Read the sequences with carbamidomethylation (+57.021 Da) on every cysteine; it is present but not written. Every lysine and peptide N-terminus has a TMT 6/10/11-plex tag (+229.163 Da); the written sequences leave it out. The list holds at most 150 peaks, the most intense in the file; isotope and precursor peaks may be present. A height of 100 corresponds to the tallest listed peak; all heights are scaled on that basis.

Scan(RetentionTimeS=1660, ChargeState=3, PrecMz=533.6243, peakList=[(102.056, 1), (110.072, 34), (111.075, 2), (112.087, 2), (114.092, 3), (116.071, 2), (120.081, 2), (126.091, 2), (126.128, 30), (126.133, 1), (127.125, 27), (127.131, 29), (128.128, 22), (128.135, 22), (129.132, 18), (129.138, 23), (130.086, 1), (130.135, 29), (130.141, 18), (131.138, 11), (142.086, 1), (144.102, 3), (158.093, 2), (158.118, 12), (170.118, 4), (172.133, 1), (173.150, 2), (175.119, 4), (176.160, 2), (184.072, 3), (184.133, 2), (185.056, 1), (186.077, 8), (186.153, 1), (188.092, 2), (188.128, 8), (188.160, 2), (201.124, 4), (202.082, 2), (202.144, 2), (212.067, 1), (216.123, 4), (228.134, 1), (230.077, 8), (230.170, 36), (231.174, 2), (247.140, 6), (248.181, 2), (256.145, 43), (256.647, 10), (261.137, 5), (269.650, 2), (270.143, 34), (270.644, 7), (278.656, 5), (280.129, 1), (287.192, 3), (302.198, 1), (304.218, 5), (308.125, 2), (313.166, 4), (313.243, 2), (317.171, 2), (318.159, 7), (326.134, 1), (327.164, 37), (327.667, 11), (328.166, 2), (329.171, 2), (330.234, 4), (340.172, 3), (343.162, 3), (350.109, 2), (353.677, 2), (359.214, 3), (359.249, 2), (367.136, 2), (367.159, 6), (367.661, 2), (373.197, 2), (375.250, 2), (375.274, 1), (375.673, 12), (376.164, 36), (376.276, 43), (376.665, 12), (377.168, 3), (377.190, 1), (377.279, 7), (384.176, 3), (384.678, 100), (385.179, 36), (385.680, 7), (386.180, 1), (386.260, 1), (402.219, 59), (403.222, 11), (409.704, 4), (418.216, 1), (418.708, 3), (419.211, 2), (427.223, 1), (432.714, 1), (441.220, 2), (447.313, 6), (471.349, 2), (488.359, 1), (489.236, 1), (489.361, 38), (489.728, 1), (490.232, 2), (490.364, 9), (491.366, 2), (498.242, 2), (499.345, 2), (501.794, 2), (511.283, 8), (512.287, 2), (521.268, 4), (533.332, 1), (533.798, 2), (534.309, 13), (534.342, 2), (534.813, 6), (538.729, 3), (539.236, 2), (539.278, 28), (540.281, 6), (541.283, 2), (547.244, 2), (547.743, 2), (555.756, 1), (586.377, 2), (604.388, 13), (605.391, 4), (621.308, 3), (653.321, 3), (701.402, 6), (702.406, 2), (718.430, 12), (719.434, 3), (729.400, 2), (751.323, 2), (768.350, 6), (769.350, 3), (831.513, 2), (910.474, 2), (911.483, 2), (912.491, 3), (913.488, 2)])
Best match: GN[+0.9840]HNDLNDLK
Confidence: 99%
Alternatives: none
Modifications: deamidation on N2
Elemental formula: C62[13C]8H113N17[15N]2O23
Precursor mass error: +2.8 ppm
Bonds covered: 9 of 9
Source protein: Laminin subunit alpha-2 (Lama2, Q60675)
Taxon: Mus musculus
Order not fixed by the main ion series: none
Peak annotations: 384.678 (b5^2+), 402.219 (b2), 376.276 (y1), 489.361 (y2), 327.164 (b4^2+), 385.179 (b5^2+ isotope), 230.170 (cleaved tag), 376.164 (b5-NH3^2+), 270.143 (b3^2+), 110.072 (imm. H), 126.128 (tag reporter), 127.131 (tag reporter), 130.135 (tag reporter), 539.278 (b3), 127.125 (tag reporter), 129.138 (tag reporter), 128.128 (tag reporter), 128.135 (tag reporter), 130.141 (tag reporter), 129.132 (tag reporter), 604.388 (y3), 718.430 (y4), 376.665 (b5-NH3^2+ isotope), 375.673 (b5-H2O^2+), 327.667 (b4^2+ isotope), 131.138 (tag reporter), 403.222 (b2 isotope), 490.364 (y2 isotope), 511.283 (a3), 230.077 (ND internal), 385.680 (b5^2+ 2nd isotope), 270.644 (b3^2+ isotope), 318.159 (b4-H2O^2+), 540.281 (b3 isotope), 768.350 (b5), 701.402 (y4-NH3), 261.137 (b3-H2O^2+), 605.391 (y3 isotope), 521.268 (b3-H2O), 719.434 (y4 isotope), 769.350 (b5 isotope), 377.168 (b5-NH3^2+ 2nd isotope), 287.192 (b1), 343.162 (NDL internal), 653.321 (b4), 231.174 (cleaved tag isotope), 512.287 (a3 isotope), 328.166 (b4^2+ 2nd isotope), 702.406 (y4-NH3 isotope), 491.366 (y2 2nd isotope), 751.323 (b5-NH3), 202.082 (ND-CO internal), 547.244 (b8-NH3^2+), 359.249 (y1-NH3), 586.377 (y3-H2O), 541.283 (b3 2nd isotope), 111.075 (imm. H isotope), 498.242 (b7^2+), 831.513 (y5), 471.349 (y2-H2O), 547.743 (b8-NH3^2+ isotope), 441.220 (b6^2+), 367.136 (N[+0.9840]HN internal), 489.728 (b7-NH3^2+), 228.134 (LN internal), 489.236 (b7-H2O^2+), 555.756 (b8^2+), 126.133 (tag reporter), 386.180 (b5^2+ 3rd isotope)

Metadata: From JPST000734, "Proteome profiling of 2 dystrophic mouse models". Species of origin: Mus musculus. Conditions of this sample: strain: C57BL/6 background; material: tibialis anterior muscle; health: mixed: healthy and Duchenne muscular dystrophy models; time: 80 weeks of age; multiplexed genotypes: wild type, mdx, mdx52 (3 mice each); fraction: IEF fraction 39. The proteins underwent trypsin digestion. Mass spectrometer Q Exactive, fragmentation HCD.